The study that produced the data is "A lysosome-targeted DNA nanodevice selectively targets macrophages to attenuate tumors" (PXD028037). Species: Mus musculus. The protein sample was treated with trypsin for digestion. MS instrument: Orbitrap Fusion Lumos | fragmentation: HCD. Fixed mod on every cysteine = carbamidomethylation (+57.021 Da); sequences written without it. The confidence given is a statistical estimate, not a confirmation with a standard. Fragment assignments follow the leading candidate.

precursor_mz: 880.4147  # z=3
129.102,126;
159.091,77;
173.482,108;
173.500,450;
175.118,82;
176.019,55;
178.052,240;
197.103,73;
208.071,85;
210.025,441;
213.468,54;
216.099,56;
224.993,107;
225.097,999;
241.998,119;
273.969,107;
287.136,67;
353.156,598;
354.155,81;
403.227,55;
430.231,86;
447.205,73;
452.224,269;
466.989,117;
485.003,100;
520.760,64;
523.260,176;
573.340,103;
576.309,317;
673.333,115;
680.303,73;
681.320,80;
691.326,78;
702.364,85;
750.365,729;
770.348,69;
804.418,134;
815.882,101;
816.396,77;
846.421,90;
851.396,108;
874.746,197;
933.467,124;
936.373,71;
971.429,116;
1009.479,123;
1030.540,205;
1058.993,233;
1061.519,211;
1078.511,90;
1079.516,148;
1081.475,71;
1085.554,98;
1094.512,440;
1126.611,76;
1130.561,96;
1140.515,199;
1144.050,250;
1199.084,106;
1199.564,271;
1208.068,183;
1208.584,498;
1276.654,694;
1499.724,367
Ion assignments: 175.118 [y1], 576.309 [y6], 691.326 [y7], 804.418 [y8], 933.467 [y9], 1061.519 [y10], 1208.584 [y11], 673.333 [y12++], 1499.724 [y14], 750.365 [y14++], 815.882 [y15++], 851.396 [y16++], 1058.993 [y20++], 1094.512 [y21++], 1144.050 [y22++], 1208.068 [y23++], 225.097 [b2], 353.156 [b3], 452.224 [b4], 523.260 [b5], 681.320 [b7], 1009.479 [b10], 1140.515 [b11], 971.429 [y18-NH3++], 1199.084 [y23-H2O++], 1199.564 [y23-NH3++], 197.103 [a2], 874.746 [parent-NH3+++], 287.136 [internal-GTQ]
Top candidate: SHQVAGTQEAMPGHFQELDSGVASR (confidence 0.99)
Mods: none
Elemental formula: C110H171N35O39S
Calculated monoisotopic mass: 2638.2194 Da
Explained intensity: 61%
Bond coverage: 16 of 24
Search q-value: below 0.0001
Protein: G-protein coupled receptor 84 (Gpr84, Q8CIM5)
Measured neutral mass: 2638.222 Da